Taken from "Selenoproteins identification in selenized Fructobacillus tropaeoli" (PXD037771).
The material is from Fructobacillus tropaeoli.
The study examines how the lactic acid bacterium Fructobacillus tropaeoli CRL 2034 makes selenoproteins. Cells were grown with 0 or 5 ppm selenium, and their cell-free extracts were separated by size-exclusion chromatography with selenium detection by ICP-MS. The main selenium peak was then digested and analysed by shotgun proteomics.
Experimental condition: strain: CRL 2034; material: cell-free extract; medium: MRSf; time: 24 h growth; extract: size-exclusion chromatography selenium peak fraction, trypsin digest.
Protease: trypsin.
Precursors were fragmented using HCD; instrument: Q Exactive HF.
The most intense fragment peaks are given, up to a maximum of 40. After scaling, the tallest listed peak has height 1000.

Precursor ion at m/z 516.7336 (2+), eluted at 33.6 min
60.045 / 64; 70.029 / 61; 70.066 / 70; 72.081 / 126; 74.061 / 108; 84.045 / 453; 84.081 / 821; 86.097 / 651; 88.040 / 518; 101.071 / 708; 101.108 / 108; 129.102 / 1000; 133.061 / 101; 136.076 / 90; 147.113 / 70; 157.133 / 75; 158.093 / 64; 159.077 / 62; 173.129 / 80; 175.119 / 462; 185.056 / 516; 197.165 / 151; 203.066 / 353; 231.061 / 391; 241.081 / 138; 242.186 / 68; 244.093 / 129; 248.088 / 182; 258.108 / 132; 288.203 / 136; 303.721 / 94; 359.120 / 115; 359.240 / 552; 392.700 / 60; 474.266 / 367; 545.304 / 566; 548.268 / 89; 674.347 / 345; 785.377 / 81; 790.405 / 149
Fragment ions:
m/z 175.119: y1+
m/z 288.203: y2+
m/z 359.240: y3+
m/z 474.266: y4+
m/z 545.304: y5+
m/z 674.347: y6+
m/z 231.061: b2+
m/z 359.120: b3+
m/z 158.093: y1-NH3+
m/z 785.377: y7-NH3+
m/z 392.700: y7-H2O++
m/z 88.040: a1+
m/z 203.066: a2+
m/z 244.093: internal DQ
m/z 258.108: internal QE
m/z 84.045: imm(E-H2O)
m/z 86.097: imm(L/I)
m/z 101.071: imm(Q)
Best candidate: DDQEADALR, confident, 99%
Mods: none
Elemental formula: C40H65N13O19
Monoisotopic mass: 1031.4520 Da
Precursor mass error: +0.7 ppm
Backbone bonds with an ion: 7 of 8
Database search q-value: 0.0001
Stretches of unproven order: none